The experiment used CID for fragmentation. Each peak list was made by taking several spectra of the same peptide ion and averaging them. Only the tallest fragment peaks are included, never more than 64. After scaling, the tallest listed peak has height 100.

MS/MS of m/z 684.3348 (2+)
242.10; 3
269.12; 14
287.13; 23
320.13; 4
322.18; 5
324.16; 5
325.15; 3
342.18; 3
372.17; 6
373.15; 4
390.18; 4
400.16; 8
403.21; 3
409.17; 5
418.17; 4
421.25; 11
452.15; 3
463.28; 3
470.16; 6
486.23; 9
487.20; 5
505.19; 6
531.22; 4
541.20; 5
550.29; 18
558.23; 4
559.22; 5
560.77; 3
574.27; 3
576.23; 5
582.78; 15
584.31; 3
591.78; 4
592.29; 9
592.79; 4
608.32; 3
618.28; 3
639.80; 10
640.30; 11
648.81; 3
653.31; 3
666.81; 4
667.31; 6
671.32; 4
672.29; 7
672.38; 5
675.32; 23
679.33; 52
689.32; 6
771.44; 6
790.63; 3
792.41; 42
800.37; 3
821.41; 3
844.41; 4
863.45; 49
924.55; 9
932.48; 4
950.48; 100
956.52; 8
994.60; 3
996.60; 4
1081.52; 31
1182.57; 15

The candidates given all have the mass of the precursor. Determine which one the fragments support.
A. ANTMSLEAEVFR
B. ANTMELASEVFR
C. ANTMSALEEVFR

The peptide is ANTMSALEEVFR (C). b and y ions with a match: 13 for A, 10 for B and 16 for C.

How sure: secure, 99%
Peak labels: {"269.12": "b3-H2O", "287.13": "b3", "320.13": "int(TMS)", "322.18": "y2", "372.17": "int(LEE)", "390.18": "a4", "400.16": "b4-H2O", "418.17": "b4", "421.25": "y3", "487.20": "b5-H2O", "505.19": "b5", "550.29": "y4", "558.23": "b6-H2O", "559.22": "b6-NH3", "576.23": "b6", "582.78": "y10-H2O 2+", "591.78": "y10 2+", "639.80": "y11-H2O 2+", "640.30": "y11-NH3 2+", "648.81": "y11 2+", "671.32": "b7-H2O", "672.29": "b7-NH3", "675.32": "precursor-H2O 2+", "679.33": "y5", "689.32": "b7", "792.41": "y6", "800.37": "b8-H2O", "863.45": "y7", "932.48": "y8-H2O", "950.48": "y8", "1081.52": "y9", "1182.57": "y10"}